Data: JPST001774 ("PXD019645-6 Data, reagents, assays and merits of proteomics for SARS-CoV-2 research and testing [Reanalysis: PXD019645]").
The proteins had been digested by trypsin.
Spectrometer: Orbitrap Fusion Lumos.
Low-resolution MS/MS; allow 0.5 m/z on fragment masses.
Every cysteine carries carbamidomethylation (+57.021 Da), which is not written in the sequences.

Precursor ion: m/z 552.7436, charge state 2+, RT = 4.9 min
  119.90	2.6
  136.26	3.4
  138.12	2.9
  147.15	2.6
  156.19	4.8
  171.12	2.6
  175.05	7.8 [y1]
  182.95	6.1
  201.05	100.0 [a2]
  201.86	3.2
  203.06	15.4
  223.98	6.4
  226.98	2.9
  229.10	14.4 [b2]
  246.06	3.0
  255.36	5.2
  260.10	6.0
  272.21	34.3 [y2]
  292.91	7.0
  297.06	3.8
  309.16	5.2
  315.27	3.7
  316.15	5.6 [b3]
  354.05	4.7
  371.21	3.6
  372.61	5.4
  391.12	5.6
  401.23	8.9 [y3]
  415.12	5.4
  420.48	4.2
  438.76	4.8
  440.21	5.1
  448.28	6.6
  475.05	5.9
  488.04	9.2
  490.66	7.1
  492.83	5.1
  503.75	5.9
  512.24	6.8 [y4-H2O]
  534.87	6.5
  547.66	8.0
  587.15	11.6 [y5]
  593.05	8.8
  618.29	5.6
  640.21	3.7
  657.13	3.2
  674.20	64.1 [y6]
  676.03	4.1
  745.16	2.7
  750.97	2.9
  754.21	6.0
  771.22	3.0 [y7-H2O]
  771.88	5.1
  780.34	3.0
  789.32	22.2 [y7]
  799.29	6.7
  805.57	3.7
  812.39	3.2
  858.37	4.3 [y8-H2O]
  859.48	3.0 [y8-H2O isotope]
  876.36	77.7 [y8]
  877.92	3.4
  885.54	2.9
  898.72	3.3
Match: DLSDSGEEPR [99%]
PTMs: none
Elemental formula: C43H69N13O21
Monoisotopic mass: 1103.4731 Da
Share of listed intensity explained: 59%
Bonds covered: 7 of 9
Order not fixed by the main ion series: D1-L2, G6-E7